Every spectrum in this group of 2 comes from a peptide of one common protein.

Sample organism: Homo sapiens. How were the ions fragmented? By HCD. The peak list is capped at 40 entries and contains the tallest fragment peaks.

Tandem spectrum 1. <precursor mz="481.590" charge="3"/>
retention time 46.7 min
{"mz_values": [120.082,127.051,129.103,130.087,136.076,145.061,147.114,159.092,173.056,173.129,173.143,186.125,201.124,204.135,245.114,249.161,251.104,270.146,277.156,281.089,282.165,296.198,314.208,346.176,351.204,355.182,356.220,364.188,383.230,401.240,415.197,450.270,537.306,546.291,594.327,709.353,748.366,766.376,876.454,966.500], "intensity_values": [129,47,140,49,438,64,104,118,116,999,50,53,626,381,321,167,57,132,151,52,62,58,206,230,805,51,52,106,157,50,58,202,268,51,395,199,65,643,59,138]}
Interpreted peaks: 120.082 imm. F | 127.051 int GS-H2O | 129.103 y1-H2O | 130.087 y1-NH3 | 136.076 imm. Y | 145.061 int GS | 147.114 y1 | 173.056 int GN(deam) | 173.129 a2 | 186.125 y2-H2O | 201.124 b2 | 204.135 y2 | 249.161 int LY-CO | 251.104 int YS | 277.156 int LY | 296.198 b3-H2O | 314.208 b3 | 346.176 y7-H2O++ | 351.204 y3 | 355.182 y7++ | 364.188 int LYS | 450.270 y4 | 537.306 y5 | 546.291 b5-H2O | 594.327 y6 | 709.353 y7 | 748.366 y8-H2O | 766.376 y8 | 966.500 y10
Match: SLLYSIGN(deam)GSVFGK
Confidence: 99%
Other contenders: n/a

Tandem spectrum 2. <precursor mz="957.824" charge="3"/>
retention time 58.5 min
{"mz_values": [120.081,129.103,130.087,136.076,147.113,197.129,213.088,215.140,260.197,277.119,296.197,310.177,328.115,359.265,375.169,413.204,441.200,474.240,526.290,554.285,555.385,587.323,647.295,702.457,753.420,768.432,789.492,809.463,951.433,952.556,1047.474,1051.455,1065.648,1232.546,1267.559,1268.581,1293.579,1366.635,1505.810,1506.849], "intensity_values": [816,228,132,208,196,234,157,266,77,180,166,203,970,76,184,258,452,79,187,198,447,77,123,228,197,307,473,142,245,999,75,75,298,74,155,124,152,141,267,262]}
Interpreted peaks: 120.081 imm. F | 129.103 y1-H2O | 130.087 y1-NH3 | 136.076 imm. Y | 147.113 y1 | 197.129 int VP | 213.088 int PD | 260.197 y2 | 296.197 int PVV | 328.115 int PDD | 359.265 y3 | 375.169 b4 | 441.200 int PDDL | 474.240 b5 | 554.285 int PDDLL | 555.385 y5 | 587.323 b6 | 702.457 y6 | 753.420 y13++ | 789.492 y7 | 952.556 y8 | 1047.474 b11 | 1065.648 y9 | 1267.559 b13 | 1366.635 b14 | 1505.810 y13
Match: VSMGVISDGNSYGVPDDLLYSFPVVIK
Confidence: 99%
Other contenders: n/a

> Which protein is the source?
Malate dehydrogenase, cytoplasmic (MDH1, P40925).

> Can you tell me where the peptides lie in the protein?
SLLYSIGNGSVFGK (19-32), VSMGVISDGNSYGVPDDLLYSFPVVIK (267-293).

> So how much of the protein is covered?
The protein has 334 residues and they cover 41 of them (12%).